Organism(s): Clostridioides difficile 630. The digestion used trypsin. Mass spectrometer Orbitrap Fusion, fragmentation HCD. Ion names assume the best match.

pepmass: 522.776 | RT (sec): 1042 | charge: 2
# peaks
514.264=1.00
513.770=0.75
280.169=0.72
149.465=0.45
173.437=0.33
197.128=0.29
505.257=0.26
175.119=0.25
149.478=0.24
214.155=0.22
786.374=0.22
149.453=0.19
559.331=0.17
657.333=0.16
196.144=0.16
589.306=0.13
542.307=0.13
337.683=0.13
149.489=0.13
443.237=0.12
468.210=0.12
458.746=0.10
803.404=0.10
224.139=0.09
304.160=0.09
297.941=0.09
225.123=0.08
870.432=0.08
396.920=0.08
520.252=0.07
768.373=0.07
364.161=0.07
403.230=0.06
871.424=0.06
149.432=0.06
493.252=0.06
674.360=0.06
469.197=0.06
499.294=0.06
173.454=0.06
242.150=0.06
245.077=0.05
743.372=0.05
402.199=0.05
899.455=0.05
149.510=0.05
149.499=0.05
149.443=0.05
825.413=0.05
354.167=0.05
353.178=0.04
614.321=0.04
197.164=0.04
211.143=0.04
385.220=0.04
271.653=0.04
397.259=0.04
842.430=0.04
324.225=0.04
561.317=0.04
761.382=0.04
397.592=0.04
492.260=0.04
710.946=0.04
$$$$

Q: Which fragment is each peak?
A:
y1 +R	175.119
y2 +E	304.160
y4 +VR	559.331
y4^2	280.169
y5 +D	674.360
y5^2	337.683
y6 +E	803.404
y6^2	402.199
y7^2 +L	458.746
b2 +QL	242.150
b7	870.432
y3-NH3	443.237
y4-NH3	542.307
y4-NH3^2	271.653
y5-NH3	657.333
y6-NH3	786.374
y7-NH3	899.455
b2-H2O	224.139
b2-NH3	225.123
b3-H2O	353.178
b3-NH3	354.167
b4-H2O	468.210
b4-NH3	469.197
a2	214.155
precursor-H2O^2	513.770
precursor-NH3^2	514.264
internal-ED	245.077
internal-VRE	385.220

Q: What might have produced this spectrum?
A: QLEDVRER - 99%

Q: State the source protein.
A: Class III stress response-related ATPase, AAA+ superfamily (clpC, Q18CA9), residues 458 to 465.

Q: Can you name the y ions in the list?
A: y1, y2, y4, y5, y6 and y7.

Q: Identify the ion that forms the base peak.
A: m/z 514.264 is precursor-NH3^2: the whole peptide after loss of ammonia.

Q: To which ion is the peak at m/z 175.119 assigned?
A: m/z 175.119 corresponds to y1, i.e. the last residue (R), charge 1+.